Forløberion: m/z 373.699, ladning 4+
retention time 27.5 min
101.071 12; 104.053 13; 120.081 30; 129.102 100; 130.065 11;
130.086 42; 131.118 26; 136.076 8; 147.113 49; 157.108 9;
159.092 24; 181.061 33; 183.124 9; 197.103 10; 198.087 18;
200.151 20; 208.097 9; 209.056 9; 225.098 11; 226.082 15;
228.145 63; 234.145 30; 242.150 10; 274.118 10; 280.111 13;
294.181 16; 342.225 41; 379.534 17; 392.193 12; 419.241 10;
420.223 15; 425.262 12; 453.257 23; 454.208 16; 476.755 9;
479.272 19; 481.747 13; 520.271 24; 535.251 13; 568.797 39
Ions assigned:
y1 +K	147.113
y2 +F	294.181
y3 +C[Carbamidomethyl]	454.208
y6(2+) +RKV	419.241
y7(2+) +D	476.755
y8(2+) +S	520.271
y9(2+) +P	568.797
y9(3+)	379.534
b2 +LQ	242.150
y1-H2O	129.102
y1-NH3	130.086
imm(Q)	101.071
imm(F)	120.081
Sequence: LQNPSDRKVC[Carbamidomethyl]FK
Estimated probability: 99%
Could also be: none close
Mods: carbamidomethylation on C10
Elemental formula: C64H106N20O19S
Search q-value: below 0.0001
Protein match: Vesicle-associated membrane protein-associated protein A (Vapa, Q9WV55)
Residues: 39-50
Species: Mus musculus
Observed mass: 1490.767 Da

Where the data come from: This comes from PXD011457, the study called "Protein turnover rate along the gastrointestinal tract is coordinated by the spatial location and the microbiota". The sample is from Mus musculus. Sample details: fraction: SAX fraction pH 11. Proteins were digested with trypsin. Precursors were fragmented using HCD.